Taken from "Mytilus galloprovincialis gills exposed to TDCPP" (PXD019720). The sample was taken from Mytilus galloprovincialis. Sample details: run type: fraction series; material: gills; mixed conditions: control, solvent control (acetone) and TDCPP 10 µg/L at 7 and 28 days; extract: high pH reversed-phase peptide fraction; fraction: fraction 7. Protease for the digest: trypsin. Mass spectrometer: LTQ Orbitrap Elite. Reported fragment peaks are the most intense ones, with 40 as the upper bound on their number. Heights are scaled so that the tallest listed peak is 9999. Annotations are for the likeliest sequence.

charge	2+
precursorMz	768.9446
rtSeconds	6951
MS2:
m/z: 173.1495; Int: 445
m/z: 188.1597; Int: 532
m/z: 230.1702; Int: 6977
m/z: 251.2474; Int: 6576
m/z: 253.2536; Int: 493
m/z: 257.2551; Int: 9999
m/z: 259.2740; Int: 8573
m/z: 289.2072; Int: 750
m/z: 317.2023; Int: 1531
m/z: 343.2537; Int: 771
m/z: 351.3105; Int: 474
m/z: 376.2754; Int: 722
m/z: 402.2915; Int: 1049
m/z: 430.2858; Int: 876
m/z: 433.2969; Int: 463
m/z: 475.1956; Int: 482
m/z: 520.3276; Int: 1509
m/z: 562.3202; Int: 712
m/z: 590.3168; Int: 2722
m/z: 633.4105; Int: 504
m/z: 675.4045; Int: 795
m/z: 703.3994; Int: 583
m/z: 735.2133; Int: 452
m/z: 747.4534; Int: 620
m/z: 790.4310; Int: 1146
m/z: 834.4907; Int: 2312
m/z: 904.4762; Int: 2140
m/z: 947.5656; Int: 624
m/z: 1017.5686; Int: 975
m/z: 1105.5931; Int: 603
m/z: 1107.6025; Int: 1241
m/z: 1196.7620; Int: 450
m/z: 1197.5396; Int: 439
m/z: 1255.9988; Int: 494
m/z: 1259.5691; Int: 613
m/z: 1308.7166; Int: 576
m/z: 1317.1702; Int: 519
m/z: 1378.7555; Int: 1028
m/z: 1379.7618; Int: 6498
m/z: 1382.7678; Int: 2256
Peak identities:
376.2754 → y1 +K(tmt)
433.2969 → y2 +G
520.3276 → y3 +S
633.4105 → y4 +I
747.4534 → y5 +N
834.4907 → y6 +S
947.5656 → y7 +I
1107.6025 → y8 +C(cam)
317.2023 → b1 +(tmt)-S
430.2858 → b2 +I
590.3168 → b3 +C(cam)
703.3994 → b4 +I
790.4310 → b5 +S
904.4762 → b6 +N
1017.5686 → b7 +I
289.2072 → a1
402.2915 → a2
562.3202 → a3
675.4045 → a4
475.1956 → internal C(cam)ISN
230.1702 → tag ion
Sequence: (tmt)-SIC(cam)ISNISGK(tmt) 99%
Mods: a TMT 6/10/11-plex tag on the N-terminus, carbamidomethylation on C3 and a TMT 6/10/11-plex tag on K10 | Calculated monoisotopic mass: 1535.8747 Da | Mass error: -0.0 ppm | Backbone bonds with an ion: 9 of 9 | Order not shown by the fragments: none